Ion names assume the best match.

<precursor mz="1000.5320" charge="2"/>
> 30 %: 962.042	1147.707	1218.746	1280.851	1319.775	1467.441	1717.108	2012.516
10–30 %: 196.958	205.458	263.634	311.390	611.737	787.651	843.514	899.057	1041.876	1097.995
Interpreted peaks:
* 1147.707 = y10
* 1218.746 = y11
* 1319.775 = y12
Peptide: NNTTSYTAPILHTLGLQR, about even

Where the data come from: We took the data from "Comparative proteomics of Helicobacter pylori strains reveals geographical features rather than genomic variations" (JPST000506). Sample details: organism: Helicobacter pylori. Digest: trypsin.